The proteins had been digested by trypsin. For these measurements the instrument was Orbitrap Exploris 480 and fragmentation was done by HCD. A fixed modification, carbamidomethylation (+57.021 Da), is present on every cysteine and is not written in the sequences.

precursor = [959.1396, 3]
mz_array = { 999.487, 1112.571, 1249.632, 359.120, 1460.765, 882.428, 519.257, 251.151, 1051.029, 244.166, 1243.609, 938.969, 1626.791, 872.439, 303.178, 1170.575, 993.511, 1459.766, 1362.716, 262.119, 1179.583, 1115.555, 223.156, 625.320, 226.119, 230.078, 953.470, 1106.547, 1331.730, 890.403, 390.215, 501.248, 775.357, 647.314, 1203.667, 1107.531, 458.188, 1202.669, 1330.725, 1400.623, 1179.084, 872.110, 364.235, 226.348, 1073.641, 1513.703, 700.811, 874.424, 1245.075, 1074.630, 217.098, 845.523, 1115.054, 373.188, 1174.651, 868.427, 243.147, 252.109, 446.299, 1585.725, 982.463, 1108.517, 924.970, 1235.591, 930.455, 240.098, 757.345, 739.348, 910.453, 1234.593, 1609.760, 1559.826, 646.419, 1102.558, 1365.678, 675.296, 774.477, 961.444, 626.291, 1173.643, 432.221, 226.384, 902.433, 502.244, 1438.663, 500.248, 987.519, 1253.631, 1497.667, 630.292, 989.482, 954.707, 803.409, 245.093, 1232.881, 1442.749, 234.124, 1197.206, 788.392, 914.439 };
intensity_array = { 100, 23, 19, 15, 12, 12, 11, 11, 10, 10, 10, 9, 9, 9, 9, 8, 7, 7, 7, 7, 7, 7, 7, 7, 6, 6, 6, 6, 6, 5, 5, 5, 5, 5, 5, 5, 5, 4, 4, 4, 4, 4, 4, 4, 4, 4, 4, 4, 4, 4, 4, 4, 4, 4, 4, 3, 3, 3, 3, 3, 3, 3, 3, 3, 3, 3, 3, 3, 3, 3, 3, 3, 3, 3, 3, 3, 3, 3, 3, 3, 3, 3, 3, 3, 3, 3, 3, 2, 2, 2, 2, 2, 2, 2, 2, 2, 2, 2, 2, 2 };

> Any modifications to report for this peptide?
Yes, it carries deamidation on N7.

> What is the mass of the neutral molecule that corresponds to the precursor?
Result 2874.397 Da; calc: (m/z − 1.00728) × 3.

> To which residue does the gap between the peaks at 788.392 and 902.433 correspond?
The residue matching the gap of 114.041 is asparagine (N), residue mass 114.043.

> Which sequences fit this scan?
FNKEQQN[Deamidated]AFYEILHLPNLNEEQR, 98%

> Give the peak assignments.
223.156 int LH-CO, 234.124 a2, 243.147 int NK, 245.093 b2-NH3, 251.151 int LH, 262.119 b2, 303.178 y2, 364.235 int ILH, 373.188 b3-NH3, 390.215 b3, 432.221 y3, 500.248 y8++, 501.248 b4-H2O, 519.257 b4, 625.320 y10++, 630.292 b5-NH3, 647.314 b5, 700.811 b11++, 788.392 y6, 872.110 y21+++, 872.439 y21+++ iso1, 882.428 b14++, 890.403 b7, 902.433 y7, 930.455 b15-NH3++, 938.969 b15++, 953.470 parent-NH3+++, 961.444 b8, 982.463 y8-NH3, 993.511 y16++, 999.487 y8, 1051.029 y17++, 1106.547 y18-NH3++, 1108.517 b9, 1112.571 y9, 1115.054 y18++, 1115.555 y18++ iso1, 1170.575 y19-NH3++, 1179.084 y19++, 1179.583 y19++ iso1, 1234.593 y20-H2O++, 1243.609 y20++, 1249.632 y10, 1362.716 y11, 1400.623 b11, 1513.703 b12, 1609.760 b13-NH3, 1626.791 b13